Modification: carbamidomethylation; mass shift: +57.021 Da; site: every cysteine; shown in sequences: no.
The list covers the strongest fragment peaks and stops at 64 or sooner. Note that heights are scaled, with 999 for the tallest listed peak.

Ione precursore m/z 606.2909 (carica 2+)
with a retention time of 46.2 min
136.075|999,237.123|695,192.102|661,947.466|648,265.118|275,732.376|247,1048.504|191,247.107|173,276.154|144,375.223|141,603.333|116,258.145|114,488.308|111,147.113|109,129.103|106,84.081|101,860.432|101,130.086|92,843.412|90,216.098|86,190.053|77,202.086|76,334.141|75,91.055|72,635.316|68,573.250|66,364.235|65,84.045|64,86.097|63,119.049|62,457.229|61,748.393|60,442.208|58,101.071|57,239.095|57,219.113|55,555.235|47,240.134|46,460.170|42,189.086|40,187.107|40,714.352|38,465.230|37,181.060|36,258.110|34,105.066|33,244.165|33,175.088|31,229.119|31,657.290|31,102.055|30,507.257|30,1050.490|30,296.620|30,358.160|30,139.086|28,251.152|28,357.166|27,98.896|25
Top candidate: YTSQEDLVEK, 0.99
PTMs: none; Calculated monoisotopic mass: 1210.5717 Da; Explained intensity: 73%; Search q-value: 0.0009; Protein match: Complement factor I (CFI, P05156); Species: Homo sapiens; Precursor neutral mass: 1210.567 Da; Order not shown by the fragments: none
Peaks accounted for: 147.11 y1 | 276.15 y2 | 375.22 y3 | 488.31 y4 | 603.33 y5 | 732.38 y6 | 860.43 y7 | 947.47 y8 | 1048.50 y9 | 265.12 b2 | 129.10 y1-H2O | 130.09 y1-NH3 | 258.15 y2-H2O | 843.41 y7-NH3 | 465.23 y8-H2O²⁺ | 247.11 b2-H2O | 334.14 b3-H2O | 237.12 a2 | 189.09 int(TS) | 216.10 int(SQ) | 229.12 int(DL) | 258.11 int(QE) | 358.16 int(EDL) | 457.23 int(EDLV) | 460.17 int(SQED) | 84.05 Imm-E-H2O | 84.08 Imm-K-NH3 | 86.10 Imm-L/I | 101.07 Imm-Q | 102.06 Imm-E | 136.08 Imm-Y

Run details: The sample derives from Homo sapiens. Experimental condition: material: wound fluid; clinical group: fingertip amputation wound; treatment: silicone finger cap. Protease: trypsin. Acquisition was done on Q Exactive HF.